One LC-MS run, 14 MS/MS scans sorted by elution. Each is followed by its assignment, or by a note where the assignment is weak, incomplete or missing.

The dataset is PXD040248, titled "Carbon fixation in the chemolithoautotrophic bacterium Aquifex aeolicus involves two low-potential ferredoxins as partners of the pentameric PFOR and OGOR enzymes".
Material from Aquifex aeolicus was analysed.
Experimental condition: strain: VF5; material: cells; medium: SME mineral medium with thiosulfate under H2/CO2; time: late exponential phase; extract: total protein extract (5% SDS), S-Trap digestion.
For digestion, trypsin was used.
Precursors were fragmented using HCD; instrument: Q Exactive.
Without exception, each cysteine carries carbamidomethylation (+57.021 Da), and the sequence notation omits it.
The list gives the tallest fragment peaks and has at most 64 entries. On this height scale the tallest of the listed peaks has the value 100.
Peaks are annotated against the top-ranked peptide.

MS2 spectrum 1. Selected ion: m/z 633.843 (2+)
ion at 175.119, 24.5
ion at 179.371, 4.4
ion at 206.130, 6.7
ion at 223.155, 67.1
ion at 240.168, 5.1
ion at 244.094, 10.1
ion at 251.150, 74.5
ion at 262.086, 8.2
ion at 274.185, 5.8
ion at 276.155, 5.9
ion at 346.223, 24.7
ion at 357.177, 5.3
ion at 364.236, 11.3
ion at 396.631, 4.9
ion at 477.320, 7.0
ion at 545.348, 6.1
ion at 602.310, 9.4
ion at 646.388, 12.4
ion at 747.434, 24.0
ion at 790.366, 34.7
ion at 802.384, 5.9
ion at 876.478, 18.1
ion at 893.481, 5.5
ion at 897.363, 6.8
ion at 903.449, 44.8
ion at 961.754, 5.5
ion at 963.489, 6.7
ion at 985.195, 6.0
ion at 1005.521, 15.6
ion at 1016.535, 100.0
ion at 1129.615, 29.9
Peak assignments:
mz,ion
175.119,y(1)
223.155,a(2)
251.150,b(2)
346.223,b(3)-H2O
364.236,b(3)
477.320,b(4)
790.366,y(7)
903.449,y(8)
1016.535,y(9)
1129.615,y(10)
Best match: HLLIGEQTAER (prob. 0.99)

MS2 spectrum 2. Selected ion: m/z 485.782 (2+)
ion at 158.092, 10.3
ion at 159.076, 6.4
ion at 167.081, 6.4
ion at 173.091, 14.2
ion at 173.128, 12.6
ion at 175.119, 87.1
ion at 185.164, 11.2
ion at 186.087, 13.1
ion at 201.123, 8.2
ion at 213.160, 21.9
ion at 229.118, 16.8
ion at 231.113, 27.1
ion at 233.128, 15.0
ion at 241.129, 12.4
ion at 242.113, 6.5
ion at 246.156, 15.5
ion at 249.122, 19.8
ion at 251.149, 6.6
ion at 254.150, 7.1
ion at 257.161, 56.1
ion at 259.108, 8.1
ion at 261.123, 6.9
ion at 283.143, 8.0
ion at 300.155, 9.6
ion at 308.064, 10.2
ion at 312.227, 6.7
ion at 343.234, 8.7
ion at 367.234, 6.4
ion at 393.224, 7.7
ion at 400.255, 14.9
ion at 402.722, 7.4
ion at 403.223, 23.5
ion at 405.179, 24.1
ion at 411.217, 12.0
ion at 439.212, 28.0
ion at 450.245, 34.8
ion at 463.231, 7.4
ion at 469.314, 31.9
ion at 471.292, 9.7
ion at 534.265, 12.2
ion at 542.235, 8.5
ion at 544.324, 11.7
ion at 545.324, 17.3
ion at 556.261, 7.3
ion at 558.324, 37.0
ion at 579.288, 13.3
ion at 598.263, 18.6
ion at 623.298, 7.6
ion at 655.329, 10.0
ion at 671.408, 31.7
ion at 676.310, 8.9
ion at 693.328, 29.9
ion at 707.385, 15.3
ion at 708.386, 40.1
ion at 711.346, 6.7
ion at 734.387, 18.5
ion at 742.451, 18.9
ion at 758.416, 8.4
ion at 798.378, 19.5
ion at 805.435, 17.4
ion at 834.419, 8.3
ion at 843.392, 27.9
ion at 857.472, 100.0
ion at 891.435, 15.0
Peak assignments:
mz,ion
201.123,a(2)
229.118,b(2)
254.150,int(GPV)
300.155,b(3)
343.234,y(3)
400.255,y(4)
471.292,y(5)
558.324,y(6)
671.408,y(7)
742.451,y(8)
857.472,y(9)
Best match: IN(+0.98)AISAGPVK (prob. 0.99)

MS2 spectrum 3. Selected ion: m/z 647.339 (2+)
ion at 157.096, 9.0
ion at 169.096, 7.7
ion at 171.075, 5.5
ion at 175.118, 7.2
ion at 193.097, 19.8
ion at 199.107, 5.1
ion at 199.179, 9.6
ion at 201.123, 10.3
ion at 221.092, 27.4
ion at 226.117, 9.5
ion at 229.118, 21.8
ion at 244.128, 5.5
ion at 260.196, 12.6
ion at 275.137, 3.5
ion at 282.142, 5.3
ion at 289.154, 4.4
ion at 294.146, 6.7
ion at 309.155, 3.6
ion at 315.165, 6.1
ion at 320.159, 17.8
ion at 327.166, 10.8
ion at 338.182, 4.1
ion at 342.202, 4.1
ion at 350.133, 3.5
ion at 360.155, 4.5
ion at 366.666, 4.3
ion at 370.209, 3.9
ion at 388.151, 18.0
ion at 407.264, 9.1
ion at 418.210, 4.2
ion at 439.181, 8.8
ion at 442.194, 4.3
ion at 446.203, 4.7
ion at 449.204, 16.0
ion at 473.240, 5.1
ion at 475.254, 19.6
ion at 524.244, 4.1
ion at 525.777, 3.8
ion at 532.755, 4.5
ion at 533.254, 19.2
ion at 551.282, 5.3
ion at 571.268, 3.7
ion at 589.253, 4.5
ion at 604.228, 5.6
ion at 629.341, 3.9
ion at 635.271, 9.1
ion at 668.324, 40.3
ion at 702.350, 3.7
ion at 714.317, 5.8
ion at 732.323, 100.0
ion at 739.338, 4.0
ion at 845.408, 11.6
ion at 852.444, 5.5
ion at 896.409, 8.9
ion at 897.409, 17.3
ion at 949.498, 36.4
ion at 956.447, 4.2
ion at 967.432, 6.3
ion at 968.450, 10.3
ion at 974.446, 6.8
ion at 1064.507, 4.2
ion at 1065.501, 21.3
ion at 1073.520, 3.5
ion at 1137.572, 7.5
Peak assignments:
mz,ion
157.096,b(2)
226.117,b(3)-H2O
244.128,b(3)
327.166,b(4)-H2O
418.210,y(7)-NH3++
475.254,y(8)++
525.777,y(9)++
852.444,y(7)
949.498,y(8)
1137.572,y(10)
Best match: GVSTPTNEFITK (prob. 0.60)

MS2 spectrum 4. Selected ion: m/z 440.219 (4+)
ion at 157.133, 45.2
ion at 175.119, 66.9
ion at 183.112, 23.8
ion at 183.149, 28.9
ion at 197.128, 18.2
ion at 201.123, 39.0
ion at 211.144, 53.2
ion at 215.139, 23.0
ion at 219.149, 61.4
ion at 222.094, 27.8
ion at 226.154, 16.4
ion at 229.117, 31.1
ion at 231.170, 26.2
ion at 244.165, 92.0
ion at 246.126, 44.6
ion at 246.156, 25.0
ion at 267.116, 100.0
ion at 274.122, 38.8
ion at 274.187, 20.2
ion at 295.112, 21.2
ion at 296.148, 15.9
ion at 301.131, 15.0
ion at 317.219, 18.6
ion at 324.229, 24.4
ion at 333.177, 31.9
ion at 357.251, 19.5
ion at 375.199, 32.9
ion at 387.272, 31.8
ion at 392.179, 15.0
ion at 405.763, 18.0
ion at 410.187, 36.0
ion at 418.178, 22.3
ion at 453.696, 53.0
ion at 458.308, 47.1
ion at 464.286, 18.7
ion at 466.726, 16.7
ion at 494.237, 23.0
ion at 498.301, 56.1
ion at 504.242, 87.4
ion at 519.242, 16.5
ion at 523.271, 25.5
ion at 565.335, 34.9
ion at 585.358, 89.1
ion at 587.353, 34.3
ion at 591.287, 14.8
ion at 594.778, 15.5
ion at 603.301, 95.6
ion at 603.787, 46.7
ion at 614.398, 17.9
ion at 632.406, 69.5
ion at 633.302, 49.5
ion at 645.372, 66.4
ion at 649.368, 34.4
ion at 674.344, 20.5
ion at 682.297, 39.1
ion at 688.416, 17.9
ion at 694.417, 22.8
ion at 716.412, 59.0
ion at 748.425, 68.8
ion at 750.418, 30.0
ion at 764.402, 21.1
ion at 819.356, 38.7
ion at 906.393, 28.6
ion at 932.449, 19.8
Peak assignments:
mz,ion
175.119,y(1)
274.187,y(2)
301.131,b(2)
387.272,y(3)
418.178,b(7)++
453.696,b(8)++
458.308,y(4)
587.353,y(5)
750.418,y(6)
906.393,b(8)
Best match: YHPHGDQAVYEALVR at M+3 (prob. 0.85)

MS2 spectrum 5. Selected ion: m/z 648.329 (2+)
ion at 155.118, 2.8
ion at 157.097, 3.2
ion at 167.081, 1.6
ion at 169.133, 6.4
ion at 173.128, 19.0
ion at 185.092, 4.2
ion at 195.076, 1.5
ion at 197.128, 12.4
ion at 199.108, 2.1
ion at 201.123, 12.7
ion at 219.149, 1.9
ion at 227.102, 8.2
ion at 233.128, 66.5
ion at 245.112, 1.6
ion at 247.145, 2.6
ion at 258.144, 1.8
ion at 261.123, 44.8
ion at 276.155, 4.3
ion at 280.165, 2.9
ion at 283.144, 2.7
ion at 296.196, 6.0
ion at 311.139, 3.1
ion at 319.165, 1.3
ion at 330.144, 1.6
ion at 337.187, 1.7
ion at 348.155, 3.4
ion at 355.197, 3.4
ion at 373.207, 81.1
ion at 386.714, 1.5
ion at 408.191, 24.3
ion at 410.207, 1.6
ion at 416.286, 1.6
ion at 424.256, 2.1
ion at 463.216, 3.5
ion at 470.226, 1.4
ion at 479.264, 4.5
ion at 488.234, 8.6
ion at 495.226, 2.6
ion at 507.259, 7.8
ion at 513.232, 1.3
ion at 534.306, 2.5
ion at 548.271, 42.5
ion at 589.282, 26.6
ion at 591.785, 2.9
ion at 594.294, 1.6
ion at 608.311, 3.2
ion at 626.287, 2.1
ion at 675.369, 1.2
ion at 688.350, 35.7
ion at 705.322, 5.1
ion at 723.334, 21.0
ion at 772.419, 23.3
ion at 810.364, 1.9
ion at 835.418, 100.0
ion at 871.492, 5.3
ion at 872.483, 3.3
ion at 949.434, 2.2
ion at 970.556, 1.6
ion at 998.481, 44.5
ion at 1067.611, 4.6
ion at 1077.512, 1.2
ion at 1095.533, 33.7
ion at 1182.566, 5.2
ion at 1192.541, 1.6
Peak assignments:
mz,ion
157.097,int(SP-CO)
167.081,int(SP-H2O)
173.128,a(2)
185.092,int(SP)
199.108,int(PE-CO)
201.123,b(2)
219.149,int(FV-CO)
227.102,int(PE)
233.128,int(PY-CO)
247.145,int(FV)
258.144,y(2)-H2O
261.123,int(PY)
276.155,y(2)
280.165,b(3)-H2O
283.144,int(YF-CO)
311.139,int(YF)
330.144,int(SPY-H2O)
348.155,int(SPY)
355.197,y(3)-H2O
373.207,y(3)
408.191,int(PYF)
410.207,int(YFV)
463.216,int(FVTD)
470.226,y(4)-H2O
488.234,y(4)
495.226,int(SPYF)
507.259,int(PYFV)
548.271,y(9)++
589.282,y(5)
591.785,y(10)++
608.311,b(5)
688.350,y(6)
723.334,int(PYFVTD)
835.418,y(7)
998.481,y(8)
1095.533,y(9)
1182.566,y(10)
Best match: LSPYFVTDPEK (prob. 0.99)

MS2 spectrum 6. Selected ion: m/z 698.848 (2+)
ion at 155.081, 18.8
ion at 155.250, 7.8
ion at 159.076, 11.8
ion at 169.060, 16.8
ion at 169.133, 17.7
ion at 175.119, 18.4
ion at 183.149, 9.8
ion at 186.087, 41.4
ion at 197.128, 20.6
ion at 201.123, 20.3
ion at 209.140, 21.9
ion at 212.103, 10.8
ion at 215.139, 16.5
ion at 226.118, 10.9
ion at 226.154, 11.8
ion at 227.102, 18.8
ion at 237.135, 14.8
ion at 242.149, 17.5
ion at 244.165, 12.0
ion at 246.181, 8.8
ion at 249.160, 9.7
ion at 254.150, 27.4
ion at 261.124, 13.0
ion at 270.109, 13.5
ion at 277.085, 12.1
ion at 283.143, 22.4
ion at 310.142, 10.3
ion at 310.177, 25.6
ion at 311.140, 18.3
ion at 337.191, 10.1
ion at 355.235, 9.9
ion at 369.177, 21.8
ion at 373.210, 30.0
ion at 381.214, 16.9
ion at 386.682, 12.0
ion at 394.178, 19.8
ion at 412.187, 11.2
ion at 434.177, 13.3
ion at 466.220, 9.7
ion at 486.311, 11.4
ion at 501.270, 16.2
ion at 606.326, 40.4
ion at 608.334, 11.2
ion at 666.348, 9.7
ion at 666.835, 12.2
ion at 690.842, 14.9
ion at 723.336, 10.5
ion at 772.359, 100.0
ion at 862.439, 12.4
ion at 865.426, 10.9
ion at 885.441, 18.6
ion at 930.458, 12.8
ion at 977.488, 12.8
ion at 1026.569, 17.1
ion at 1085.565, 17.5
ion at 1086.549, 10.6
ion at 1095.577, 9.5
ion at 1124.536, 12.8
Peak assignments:
mz,ion
159.076,b(2)
244.165,a(3)
254.150,b(3)-H2O
310.177,y(2)
381.214,y(3)
606.326,y(5)
666.348,precursor-CH4SO++
772.359,b(7)-H2O
977.488,y(8)
1124.536,y(9)
Best match: GTIM(+15.99)EEIPQAYK at M+1 (prob. 0.99)

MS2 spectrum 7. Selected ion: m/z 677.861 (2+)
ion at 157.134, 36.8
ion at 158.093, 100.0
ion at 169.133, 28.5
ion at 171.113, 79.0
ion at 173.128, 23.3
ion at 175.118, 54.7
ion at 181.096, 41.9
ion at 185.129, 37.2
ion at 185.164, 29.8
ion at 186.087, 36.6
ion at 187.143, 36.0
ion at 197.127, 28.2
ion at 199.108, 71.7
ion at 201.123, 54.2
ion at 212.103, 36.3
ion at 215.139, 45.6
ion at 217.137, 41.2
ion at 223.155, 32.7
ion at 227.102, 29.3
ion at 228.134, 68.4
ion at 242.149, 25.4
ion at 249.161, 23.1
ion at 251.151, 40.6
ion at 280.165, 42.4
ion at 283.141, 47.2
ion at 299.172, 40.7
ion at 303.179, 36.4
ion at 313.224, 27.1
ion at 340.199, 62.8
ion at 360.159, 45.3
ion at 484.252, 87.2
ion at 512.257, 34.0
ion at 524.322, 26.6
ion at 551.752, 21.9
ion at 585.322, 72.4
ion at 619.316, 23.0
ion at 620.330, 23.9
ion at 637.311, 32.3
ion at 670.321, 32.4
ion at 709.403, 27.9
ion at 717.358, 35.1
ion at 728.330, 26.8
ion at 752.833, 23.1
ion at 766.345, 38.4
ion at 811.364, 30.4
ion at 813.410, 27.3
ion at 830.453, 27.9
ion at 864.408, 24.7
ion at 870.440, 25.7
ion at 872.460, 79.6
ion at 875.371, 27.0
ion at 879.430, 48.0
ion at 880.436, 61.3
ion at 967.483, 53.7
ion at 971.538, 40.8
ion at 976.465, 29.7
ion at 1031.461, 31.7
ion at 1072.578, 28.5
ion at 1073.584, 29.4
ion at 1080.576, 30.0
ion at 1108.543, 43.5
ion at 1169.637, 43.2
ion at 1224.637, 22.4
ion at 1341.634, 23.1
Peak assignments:
mz,ion
158.093,a(2)
185.129,y(2)-H2O
186.087,b(2)
283.141,b(3)
340.199,y(3)
524.322,y(5)
585.322,y(11)++
709.403,y(7)
872.460,y(8)
971.538,y(9)
1072.578,y(10)
1073.584,y(10) M+1
1169.637,y(11)
Best match: NAPTVYNAAIHIA (prob. 0.99)

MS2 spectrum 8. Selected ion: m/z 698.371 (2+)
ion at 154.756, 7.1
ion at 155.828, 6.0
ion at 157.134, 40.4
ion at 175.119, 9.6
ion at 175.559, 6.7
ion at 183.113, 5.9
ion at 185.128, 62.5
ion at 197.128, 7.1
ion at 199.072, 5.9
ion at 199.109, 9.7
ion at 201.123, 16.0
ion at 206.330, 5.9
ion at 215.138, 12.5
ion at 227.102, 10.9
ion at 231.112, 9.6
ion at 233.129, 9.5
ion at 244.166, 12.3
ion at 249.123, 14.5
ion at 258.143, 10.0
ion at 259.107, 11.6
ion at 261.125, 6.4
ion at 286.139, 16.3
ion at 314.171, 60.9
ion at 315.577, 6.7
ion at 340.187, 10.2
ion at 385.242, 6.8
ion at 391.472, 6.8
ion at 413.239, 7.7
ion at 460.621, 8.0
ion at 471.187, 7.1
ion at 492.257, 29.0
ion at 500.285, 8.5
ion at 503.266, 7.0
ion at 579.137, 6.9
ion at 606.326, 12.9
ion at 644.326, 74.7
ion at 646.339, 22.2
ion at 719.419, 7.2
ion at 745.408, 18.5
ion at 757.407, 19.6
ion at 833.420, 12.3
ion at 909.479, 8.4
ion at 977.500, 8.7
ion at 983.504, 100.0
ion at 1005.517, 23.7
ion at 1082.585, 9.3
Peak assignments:
mz,ion
157.134,a(2)
185.128,b(2)
197.128,int(VP)
199.109,int(PE-CO)
227.102,int(PE)
286.139,int(PST)
314.171,b(3)
340.187,int(PEL)
385.242,a(4)
413.239,b(4)
492.257,y(9)++
644.326,y(6)
757.407,y(7)
983.504,y(9)
1082.585,y(10)
Best match: ALEVPELPPSTDK (prob. 0.80)

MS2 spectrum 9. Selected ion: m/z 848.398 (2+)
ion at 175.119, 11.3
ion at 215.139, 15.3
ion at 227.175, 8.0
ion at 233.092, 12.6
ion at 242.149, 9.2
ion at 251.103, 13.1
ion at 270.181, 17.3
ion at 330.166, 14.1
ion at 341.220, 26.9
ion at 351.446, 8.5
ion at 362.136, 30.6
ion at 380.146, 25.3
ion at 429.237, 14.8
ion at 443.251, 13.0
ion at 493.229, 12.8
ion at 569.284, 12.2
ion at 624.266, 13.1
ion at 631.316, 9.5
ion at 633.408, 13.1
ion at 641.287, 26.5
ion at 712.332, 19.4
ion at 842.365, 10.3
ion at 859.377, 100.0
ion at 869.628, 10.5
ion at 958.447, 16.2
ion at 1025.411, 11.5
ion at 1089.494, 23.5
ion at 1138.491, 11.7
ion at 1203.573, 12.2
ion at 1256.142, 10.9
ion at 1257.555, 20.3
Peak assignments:
mz,ion
227.175,int(IL)
233.092,b(2)-H2O
251.103,b(2)
330.166,y(3)-NH3
362.136,b(3)-H2O
380.146,b(3)
443.251,int(SEIL)
493.229,b(4)
641.287,int(PEDGNK)
859.377,y(8)
958.447,y(9)
1089.494,y(10)
Best match: YSEILMVPEDGNKAE at M+1 (prob. 0.90)

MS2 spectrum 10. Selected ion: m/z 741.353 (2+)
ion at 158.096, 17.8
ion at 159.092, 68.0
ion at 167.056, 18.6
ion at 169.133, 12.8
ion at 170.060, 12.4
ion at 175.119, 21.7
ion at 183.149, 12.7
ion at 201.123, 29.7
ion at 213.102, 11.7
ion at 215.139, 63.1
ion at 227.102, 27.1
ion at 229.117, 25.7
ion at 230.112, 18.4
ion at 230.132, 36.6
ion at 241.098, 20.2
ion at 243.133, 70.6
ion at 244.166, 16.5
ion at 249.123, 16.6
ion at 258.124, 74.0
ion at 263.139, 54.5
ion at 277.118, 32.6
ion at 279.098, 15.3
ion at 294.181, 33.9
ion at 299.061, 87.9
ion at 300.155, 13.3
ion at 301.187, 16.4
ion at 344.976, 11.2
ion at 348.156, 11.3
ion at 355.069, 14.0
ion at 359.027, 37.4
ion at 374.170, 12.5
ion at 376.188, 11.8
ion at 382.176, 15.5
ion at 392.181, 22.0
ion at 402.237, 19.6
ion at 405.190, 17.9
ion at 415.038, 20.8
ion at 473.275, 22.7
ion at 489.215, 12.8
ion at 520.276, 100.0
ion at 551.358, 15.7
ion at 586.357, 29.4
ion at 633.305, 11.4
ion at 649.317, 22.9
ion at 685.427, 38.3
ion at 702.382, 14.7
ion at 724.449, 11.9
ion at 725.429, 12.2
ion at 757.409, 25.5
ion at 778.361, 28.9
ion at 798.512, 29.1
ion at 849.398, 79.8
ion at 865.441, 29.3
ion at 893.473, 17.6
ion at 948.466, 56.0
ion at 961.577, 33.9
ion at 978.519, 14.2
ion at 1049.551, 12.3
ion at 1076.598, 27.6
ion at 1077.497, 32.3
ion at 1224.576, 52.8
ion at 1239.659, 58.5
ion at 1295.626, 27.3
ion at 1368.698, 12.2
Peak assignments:
mz,ion
159.092,immonium W
258.124,b(2)
294.181,y(2)
300.155,int(EVA)
348.156,int(AFE)
374.170,int(PEF)
376.188,int(FEV)
405.190,b(3)
520.276,y(4)
633.305,b(5)
649.317,y(5)
778.361,y(6)
849.398,y(7)
948.466,y(8)
1224.576,y(10)
1295.626,y(11)
Best match: WAFEVAEEPEFK (prob. 0.99)

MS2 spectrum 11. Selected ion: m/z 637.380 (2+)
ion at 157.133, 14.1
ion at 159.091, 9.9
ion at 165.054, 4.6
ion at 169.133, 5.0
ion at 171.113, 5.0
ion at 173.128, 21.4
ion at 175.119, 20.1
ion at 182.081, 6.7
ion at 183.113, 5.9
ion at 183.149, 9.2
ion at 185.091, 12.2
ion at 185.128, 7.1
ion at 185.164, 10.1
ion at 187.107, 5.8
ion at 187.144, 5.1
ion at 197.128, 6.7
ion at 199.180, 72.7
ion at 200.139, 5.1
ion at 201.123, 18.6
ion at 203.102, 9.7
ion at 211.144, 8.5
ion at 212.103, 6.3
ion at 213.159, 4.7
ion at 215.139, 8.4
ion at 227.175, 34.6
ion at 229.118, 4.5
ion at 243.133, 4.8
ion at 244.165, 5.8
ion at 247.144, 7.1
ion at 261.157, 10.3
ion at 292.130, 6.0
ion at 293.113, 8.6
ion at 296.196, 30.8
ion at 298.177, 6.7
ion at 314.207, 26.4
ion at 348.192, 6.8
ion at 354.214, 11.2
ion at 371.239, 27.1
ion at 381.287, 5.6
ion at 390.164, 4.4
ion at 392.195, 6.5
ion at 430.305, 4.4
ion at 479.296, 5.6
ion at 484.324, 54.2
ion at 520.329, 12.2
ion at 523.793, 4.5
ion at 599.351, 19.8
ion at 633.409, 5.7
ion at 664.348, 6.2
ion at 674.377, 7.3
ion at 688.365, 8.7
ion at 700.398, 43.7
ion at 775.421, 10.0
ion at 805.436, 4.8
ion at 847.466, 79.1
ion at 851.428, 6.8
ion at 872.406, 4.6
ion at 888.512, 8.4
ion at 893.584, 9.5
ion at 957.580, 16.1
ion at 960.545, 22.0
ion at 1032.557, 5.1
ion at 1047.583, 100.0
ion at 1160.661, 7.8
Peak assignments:
mz,ion
169.133,int(PV-CO)
173.128,int(LS-CO)
175.119,y(1)
183.113,int(LS-H2O)
183.149,int(IP-CO)
197.128,int(PV)
199.180,a(2)
201.123,int(LS)
211.144,int(IP)
227.175,b(2)
229.118,int(DI)
261.157,int(LF)
296.196,b(3)-H2O
314.207,b(3)
348.192,int(SLF)
354.214,y(3)-NH3
371.239,y(3)
484.324,y(4)
599.351,y(5)
700.398,y(6)
847.466,y(7)
960.545,y(8)
1047.583,y(9)
1160.661,y(10)
Best match: LLSLFTDIPVR (prob. 0.99)

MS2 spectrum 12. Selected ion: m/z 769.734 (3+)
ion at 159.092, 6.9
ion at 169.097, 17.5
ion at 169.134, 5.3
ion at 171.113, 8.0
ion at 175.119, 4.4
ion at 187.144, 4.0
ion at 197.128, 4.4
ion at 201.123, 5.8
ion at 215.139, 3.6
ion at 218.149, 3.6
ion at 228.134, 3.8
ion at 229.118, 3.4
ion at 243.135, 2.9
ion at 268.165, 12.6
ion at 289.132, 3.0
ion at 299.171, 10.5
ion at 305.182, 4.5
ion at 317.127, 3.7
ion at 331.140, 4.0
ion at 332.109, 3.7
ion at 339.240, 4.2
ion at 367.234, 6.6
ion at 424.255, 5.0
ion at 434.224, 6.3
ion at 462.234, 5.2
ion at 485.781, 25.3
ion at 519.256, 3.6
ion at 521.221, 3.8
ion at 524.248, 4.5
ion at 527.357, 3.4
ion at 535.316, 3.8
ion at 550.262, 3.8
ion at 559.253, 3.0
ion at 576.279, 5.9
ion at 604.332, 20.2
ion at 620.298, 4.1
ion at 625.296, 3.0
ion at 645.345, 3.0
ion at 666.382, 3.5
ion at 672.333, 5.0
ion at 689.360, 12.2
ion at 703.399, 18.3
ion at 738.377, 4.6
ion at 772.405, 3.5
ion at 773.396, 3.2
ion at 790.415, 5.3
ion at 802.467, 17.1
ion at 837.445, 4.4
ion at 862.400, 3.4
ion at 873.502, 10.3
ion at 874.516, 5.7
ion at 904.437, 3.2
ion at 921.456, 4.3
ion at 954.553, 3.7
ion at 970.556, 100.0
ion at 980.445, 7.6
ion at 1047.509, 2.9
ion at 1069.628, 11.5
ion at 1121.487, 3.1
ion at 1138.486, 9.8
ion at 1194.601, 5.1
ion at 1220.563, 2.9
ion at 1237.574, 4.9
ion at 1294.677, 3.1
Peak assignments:
mz,ion
169.097,int(PA)
169.134,int(VP-CO)
171.113,b(2)
187.144,int(IT-CO)
197.128,int(VP)
201.123,y(2)-NH3
215.139,int(IT)
218.149,y(2)
228.134,int(VQ)
243.135,int(IE)
268.165,int(VPA)
299.171,b(3)
305.182,y(3)
317.127,int(CGV)
367.234,int(VVPA)
424.255,int(PAVVG)
434.224,y(4)
462.234,b(4)
485.781,y(10)++
519.256,int(QYNI)
535.316,y(11)++
559.253,b(5)-NH3
576.279,b(5)
604.332,y(6)
672.333,b(6)-NH3
689.360,b(6)
703.399,y(7)
772.405,b(7)-H2O
790.415,b(7)
802.467,y(8)
873.502,y(9)
921.456,b(8)
970.556,y(10)
1069.628,y(11)
1121.487,b(10)-NH3
1138.486,b(10)
1237.574,b(11)
Best match: AVQYNITMCGVVPAVVGIESAK at M+1 (prob. 0.99)

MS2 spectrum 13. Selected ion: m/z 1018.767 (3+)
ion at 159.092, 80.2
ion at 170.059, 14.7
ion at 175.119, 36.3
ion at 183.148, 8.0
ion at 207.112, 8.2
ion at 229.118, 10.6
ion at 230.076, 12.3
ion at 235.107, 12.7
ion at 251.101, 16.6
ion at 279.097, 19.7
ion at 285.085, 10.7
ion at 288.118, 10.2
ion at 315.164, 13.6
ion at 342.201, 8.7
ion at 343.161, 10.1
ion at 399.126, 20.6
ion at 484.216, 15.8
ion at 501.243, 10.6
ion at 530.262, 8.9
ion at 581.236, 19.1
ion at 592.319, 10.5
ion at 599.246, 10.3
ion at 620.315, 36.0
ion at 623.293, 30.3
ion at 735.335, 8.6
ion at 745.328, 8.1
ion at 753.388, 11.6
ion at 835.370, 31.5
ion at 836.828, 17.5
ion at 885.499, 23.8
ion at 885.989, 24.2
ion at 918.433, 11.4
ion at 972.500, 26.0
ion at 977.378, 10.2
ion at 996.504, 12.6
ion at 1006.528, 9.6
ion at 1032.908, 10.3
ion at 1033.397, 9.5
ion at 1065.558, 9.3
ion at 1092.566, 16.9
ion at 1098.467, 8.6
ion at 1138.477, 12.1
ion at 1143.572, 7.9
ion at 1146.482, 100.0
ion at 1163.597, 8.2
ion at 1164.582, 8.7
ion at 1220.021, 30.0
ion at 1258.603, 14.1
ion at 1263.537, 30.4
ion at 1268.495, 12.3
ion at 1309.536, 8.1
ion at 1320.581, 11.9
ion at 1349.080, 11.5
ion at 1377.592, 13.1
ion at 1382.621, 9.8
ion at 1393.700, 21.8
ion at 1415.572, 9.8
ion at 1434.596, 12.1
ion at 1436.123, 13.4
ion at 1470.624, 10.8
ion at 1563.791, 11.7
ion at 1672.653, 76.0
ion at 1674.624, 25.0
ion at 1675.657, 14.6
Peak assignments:
mz,ion
159.092,immonium W
175.119,y(1)
207.112,int(SF-CO)
230.076,int(N(+0.98)GG)
235.107,int(SF)
285.085,b(2)-NH3
315.164,int(GGLS)
343.161,int(N(+0.98)GGL)
399.126,b(4)-NH3
599.246,b(6)-NH3
620.315,int(PIQSGH)
623.293,y(4)
745.328,b(7)-H2O
835.370,y(6)
836.828,y(13)++
977.378,y(16)++
1032.908,y(17)-NH3++
1146.482,y(19)++
1220.021,y(20)++
1263.537,y(21)++
1268.495,y(10)
1415.572,y(11)
1434.596,y(25)++
1672.653,y(13)
Best match: WN(+0.98)GGLSFPIQSGHPCFGCSEPDFWDR (prob. 0.85)

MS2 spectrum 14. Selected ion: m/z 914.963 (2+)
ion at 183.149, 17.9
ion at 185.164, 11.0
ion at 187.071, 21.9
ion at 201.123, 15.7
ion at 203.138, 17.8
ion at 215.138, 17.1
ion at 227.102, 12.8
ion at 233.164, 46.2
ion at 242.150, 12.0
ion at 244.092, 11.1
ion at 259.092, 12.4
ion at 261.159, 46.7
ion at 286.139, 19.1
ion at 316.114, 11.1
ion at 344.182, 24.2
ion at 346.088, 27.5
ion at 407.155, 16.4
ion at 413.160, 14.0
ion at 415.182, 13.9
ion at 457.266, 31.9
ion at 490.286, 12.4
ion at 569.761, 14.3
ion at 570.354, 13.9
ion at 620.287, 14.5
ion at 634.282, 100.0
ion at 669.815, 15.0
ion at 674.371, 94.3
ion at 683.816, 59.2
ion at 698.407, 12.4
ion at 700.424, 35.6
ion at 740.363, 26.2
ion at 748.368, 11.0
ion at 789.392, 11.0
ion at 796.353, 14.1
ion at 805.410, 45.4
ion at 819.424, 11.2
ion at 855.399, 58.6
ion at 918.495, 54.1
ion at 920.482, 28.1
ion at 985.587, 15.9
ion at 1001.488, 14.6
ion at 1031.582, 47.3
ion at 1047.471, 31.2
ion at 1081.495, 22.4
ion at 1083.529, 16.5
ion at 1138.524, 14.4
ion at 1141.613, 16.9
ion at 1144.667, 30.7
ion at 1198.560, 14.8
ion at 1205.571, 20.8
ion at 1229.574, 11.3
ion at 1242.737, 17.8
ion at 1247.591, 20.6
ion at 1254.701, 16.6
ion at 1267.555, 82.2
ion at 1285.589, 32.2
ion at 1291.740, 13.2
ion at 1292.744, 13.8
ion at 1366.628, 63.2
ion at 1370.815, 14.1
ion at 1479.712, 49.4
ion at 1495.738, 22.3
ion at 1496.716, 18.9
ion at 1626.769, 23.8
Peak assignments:
mz,ion
407.155,b(4)
490.286,y(4)
674.371,y(6)
796.353,b(7)
805.410,y(7)
918.495,y(8)
1031.582,y(9)
1144.667,y(10)
1291.740,y(11)
1292.744,y(11) M+1
Best match: YGGEEFLILMPSTELK at M+2 (prob. 0.90)